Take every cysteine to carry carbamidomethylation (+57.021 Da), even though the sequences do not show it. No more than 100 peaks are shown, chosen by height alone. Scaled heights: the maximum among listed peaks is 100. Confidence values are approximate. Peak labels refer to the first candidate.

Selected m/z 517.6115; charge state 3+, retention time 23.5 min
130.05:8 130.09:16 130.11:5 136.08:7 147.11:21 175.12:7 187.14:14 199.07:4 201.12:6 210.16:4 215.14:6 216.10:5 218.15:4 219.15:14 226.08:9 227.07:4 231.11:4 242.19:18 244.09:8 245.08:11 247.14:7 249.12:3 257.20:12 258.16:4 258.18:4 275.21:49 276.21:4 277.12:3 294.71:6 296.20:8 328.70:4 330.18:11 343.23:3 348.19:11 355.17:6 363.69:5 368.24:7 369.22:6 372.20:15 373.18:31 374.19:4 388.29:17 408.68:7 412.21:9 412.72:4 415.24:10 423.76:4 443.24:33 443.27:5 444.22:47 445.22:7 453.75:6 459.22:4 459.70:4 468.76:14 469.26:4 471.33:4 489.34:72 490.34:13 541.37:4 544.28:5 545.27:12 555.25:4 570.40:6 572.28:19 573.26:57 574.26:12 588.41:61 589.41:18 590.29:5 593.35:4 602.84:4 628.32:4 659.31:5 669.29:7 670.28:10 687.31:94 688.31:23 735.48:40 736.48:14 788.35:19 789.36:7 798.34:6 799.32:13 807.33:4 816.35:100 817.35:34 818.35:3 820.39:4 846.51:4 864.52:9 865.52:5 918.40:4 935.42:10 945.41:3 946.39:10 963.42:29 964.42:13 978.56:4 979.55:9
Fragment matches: 147.11 (y1), 275.21 (y2), 388.29 (y3), 489.34 (y4), 588.41 (y5), 294.71 (y5^2), 735.48 (y6), 368.24 (y6^2), 864.52 (y7), 978.56 (y8), 258.16 (b2), 373.18 (b3), 444.22 (b4), 573.26 (b5), 687.31 (b6), 816.35 (b7), 408.68 (b7^2), 963.42 (b8), 130.09 (y1-NH3), 257.20 (y2-H2O), 258.18 (y2-NH3), 471.33 (y4-H2O), 570.40 (y5-H2O), 846.51 (y7-H2O), 423.76 (y7-H2O^2), 355.17 (b3-H2O), 555.25 (b5-H2O), 669.29 (b6-H2O), 670.28 (b6-NH3), 798.34 (b7-H2O), 799.32 (b7-NH3), 945.41 (b8-H2O), 946.39 (b8-NH3), 545.27 (a5), 659.31 (a6), 788.35 (a7), 935.42 (a8), 187.14 (int(TI-CO)), 201.12 (int(VT)), 215.14 (int(TI)), 216.10 (int(EN-CO)), 219.15 (int(FV-CO)), 226.08 (int(EN-H2O)), 242.19 (int(IK)), 244.09 (int(EN)), 247.14 (int(FV)), 249.12 (int(EF-CO)), 277.12 (int(EF)), 330.18 (int(FVT-H2O)), 343.23 (int(TIK)), 348.19 (int(FVT)), 276.21 (y2 iso1), 374.19 (b3 iso1), 445.22 (b4 iso1), 490.34 (y4 iso1), 574.26 (b5 iso1), 589.41 (y5 iso1), 688.31 (b6 iso1), 736.48 (y6 iso1), 789.36 (a7 iso1), 817.35 (b7 iso1), 818.35 (b7 iso2), 865.52 (y7 iso1), 964.42 (b8 iso1)
Possible identities: {"RTN[Deamidated]AENEFVTIKK": 0.90}
Modifications: deamidation on N3 | Theoretical neutral mass: 1549.8100 Da | Backbone bonds with an ion: 11 of 12 | Neutral mass: 1549.813 Da | Stretches of unproven order: R1-T2

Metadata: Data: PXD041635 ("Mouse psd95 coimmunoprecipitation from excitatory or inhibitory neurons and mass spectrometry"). The sample was taken from Mus musculus. GFP nanobody immunoisolation; DTT reduction, IAA alkylation, TCA/acetone precipitation, trypsin/LysC digestion, HLB desalting; 20% of peptides analysed by nano-LC-MS/MS on a Q Exactive Plus with an 85 min gradient. Conditions of this sample: genotype: PSD95-GFP knock-in, Cre in CaMKII excitatory neurons; neuron type: excitatory; extract: GFP nanobody pull-down of PSD95 complexes. The digestion used trypsin. Fragmentation type: HCD.